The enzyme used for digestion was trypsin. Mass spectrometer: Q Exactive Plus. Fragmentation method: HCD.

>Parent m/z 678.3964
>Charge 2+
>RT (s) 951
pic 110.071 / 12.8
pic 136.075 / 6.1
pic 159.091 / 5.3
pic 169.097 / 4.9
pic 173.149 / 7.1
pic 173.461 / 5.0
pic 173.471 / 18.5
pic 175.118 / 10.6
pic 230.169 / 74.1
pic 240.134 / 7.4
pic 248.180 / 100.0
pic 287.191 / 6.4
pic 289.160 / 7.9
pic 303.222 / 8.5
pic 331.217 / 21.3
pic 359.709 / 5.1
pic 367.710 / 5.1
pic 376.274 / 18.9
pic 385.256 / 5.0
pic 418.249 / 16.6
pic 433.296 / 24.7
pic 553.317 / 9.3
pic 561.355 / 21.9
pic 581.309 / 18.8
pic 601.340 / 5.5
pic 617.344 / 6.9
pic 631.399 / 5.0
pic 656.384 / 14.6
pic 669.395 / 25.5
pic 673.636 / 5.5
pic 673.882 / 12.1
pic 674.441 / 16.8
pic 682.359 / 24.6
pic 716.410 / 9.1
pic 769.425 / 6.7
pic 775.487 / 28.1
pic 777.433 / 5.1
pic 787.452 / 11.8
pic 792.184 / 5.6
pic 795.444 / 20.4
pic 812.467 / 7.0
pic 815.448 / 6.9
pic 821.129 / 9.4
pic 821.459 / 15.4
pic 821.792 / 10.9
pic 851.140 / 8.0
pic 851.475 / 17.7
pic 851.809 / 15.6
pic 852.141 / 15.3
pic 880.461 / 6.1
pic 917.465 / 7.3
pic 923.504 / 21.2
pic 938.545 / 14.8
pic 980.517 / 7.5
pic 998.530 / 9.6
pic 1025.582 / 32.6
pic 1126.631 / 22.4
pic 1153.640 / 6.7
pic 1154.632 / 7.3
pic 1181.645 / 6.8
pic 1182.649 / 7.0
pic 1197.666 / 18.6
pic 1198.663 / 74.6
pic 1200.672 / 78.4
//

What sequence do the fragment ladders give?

The precursor, m/z 678.3964 with charge state 2+, has neutral mass 1354.778 Da.

From the C-terminus, the y series, with water plus one proton (19.018) as its origin:
y1 376.274: +357.256 = K(+229.16)
y2 433.296: +57.022 = G
y3 561.355: +128.059 = Q
y4 674.441: +113.086 = L/I
y5 775.487: +101.046 = T
y6 938.545: +163.058 = Y
y7 1025.582: +87.037 = S
From the final y ion to the whole peptide (MH+): 330.20 = T with the terminal +229.16

In the b series, reading runs from the N-terminus and begins at a proton (1.007):
b1 331.217: +330.210 = T with the terminal +229.16
b2 418.249: +87.032 = S
b3 581.309: +163.060 = Y
b4 682.359: +101.050 = T
b5 795.444: +113.085 = L/I
b6 923.504: +128.060 = Q
b7 980.517: +57.013 = G
Interval from the last b ion to the full peptide (MH+ less H2O): 357.26 = K(+229.16)

(+229.16)-TSYTLQGK(+229.16), calculated mass 1354.786 Da, is the peptide that was matched. The ladders do not distinguish L from I.

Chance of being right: 0.99
Fragment ions: whole tag at 230.169 | y7 at 1025.582 | y5 at 775.487 | p-H2O^2+ at 669.395 | y2 at 433.296 | b4 at 682.359 | y3 at 561.355 | b1 at 331.217 | b6 at 923.504 | b5 at 795.444 | y1 at 376.274 | b3 at 581.309 | y4 at 674.441 | b2 at 418.249 | y6 at 938.545 | a3 at 553.317 | a1 at 303.222 | b7 at 980.517 | imm Y at 136.075 | b5-H2O at 777.433